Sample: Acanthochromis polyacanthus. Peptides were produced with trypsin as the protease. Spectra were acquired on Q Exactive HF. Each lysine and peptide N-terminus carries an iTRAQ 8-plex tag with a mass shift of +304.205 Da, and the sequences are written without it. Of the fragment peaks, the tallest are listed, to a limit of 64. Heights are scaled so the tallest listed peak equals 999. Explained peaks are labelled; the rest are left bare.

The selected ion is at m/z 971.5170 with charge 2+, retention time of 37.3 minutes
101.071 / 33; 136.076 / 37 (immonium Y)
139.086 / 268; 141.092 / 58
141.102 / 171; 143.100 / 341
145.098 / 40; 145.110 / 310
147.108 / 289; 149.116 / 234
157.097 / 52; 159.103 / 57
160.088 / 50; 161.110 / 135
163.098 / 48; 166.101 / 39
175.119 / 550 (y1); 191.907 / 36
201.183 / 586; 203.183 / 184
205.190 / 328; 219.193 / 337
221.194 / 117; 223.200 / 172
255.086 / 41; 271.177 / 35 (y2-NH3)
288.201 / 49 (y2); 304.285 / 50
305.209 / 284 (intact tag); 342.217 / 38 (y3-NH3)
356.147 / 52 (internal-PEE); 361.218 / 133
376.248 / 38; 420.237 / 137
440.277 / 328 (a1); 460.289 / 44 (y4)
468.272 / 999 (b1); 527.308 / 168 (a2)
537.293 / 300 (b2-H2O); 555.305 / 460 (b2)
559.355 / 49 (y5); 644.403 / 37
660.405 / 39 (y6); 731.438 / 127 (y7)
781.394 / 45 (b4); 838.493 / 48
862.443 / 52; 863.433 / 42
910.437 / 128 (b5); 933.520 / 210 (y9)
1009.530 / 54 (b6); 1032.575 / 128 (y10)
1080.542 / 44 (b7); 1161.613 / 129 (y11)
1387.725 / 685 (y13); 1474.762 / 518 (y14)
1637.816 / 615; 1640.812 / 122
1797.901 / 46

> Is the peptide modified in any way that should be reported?
No, none to report.

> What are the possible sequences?
YSPEEVAMATVTALR, firm

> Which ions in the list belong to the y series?
y1, y2, y4, y5, y6, y7, y9, y10, y11, y13 and y14.

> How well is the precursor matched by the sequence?
The calculated m/z equals 971.5165; accordingly, the error equals +0.5 ppm.